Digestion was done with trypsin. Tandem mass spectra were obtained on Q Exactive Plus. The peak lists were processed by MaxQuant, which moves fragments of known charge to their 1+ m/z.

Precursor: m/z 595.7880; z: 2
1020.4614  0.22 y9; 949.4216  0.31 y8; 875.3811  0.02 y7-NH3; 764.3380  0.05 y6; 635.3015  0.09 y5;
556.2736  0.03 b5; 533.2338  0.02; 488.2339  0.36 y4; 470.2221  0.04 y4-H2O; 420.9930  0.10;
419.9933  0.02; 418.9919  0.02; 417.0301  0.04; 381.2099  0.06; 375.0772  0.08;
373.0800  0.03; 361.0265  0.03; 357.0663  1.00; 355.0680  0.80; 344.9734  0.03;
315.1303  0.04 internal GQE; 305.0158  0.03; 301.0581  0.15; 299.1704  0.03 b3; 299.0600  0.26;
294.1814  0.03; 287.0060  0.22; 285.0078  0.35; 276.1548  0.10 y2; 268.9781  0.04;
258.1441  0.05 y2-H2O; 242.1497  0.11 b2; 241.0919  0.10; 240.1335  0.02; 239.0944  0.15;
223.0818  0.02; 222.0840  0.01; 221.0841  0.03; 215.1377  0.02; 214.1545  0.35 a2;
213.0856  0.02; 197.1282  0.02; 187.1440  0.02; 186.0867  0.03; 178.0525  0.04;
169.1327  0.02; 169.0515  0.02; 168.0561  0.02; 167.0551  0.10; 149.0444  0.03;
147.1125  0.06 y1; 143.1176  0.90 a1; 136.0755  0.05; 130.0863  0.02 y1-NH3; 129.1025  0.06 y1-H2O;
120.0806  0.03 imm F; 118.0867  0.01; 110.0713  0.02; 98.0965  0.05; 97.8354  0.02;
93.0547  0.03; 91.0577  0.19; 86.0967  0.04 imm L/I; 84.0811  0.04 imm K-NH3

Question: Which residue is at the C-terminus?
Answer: K, that is, lysine.

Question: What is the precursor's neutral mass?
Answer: Evaluating 2 × (m/z − 1.00728) gives 1189.561 Da.

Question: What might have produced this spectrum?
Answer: (+57.02)-IAGQEFPDEK - good